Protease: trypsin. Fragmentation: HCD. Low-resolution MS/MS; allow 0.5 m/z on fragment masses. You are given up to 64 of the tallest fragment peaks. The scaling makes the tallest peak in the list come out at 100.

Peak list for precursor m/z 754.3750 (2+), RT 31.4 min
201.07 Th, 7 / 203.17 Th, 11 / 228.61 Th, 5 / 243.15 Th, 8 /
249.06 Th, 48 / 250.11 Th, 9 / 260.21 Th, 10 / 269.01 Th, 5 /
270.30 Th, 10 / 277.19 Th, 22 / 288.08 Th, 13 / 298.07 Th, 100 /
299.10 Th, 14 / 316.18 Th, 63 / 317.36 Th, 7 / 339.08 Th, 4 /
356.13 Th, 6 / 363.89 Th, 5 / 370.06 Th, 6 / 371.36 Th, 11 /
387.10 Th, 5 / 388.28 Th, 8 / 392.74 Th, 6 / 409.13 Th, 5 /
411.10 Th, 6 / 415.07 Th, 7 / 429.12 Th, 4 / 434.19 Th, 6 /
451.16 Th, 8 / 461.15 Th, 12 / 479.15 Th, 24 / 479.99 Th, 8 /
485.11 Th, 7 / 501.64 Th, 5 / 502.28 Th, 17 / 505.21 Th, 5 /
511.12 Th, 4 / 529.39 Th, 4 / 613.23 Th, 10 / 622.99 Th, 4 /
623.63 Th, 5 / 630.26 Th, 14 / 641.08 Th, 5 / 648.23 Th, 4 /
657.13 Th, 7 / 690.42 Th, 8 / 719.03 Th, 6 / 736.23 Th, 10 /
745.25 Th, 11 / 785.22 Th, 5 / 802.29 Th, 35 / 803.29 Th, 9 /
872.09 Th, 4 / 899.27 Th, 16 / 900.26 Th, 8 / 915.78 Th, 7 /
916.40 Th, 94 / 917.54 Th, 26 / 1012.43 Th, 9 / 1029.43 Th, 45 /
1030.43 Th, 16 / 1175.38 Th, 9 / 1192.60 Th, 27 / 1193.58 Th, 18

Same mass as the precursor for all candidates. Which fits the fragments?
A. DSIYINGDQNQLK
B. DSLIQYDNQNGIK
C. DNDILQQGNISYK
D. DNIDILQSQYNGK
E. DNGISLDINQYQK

DSIYINGDQNQLK, choice A.

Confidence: high, 99%
Peak labels: {"b2": 203.17, "y2-NH3": 243.15, "y2": 260.21, "a3": 288.08, "b3-H2O": 298.07, "b3": 316.18, "y3": 388.28, "a4": 451.16, "b4-H2O": 461.15, "b4": 479.15, "b4 iso1": 479.99, "y4": 502.28, "y5-NH3": 613.23, "y5": 630.26, "y7": 802.29, "y7 iso1": 803.29, "y8": 916.40, "y8 iso1": 917.54, "y9-NH3": 1012.43, "y9": 1029.43, "y9 iso1": 1030.43, "y10": 1192.60, "y10 iso1": 1193.58}